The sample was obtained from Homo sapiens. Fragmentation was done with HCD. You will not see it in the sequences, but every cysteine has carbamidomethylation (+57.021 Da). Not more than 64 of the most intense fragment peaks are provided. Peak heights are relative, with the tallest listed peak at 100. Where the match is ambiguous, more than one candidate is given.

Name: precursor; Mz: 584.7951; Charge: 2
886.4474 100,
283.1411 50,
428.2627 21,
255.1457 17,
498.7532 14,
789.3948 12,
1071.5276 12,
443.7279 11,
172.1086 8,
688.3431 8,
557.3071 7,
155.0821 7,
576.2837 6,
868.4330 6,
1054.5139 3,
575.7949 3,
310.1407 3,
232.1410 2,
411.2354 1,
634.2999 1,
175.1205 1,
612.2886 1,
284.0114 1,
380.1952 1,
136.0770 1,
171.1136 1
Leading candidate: PGQPTMEPVGR (confidence 99%)
Modified residues: none | Calculated monoisotopic mass: 1167.5706 Da | Mass error: +4.3 ppm | Matched intensity: 94% | Cleavages seen: 9 of 10 | Protein's organism: Homo sapiens | Precursor neutral mass: 1167.576 Da | Order taken from the database: P8-V9
Annotation:
- y(1), 175.1205
- y(2), 232.1410
- y(4), 428.2627
- y(5), 557.3071
- y(6), 688.3431
- y(7), 789.3948
- y(8), 886.4474
- y(8)²⁺, 443.7279
- y(10), 1071.5276
- b(2), 155.0821
- b(3), 283.1411
- b(4), 380.1952
- b(6), 612.2886
- y(4)-NH3, 411.2354
- y(8)-H2O, 868.4330
- y(9)-H2O²⁺, 498.7532
- a(3), 255.1457
- precursor-H2O²⁺, 575.7949
- precursor-NH3²⁺, 576.2837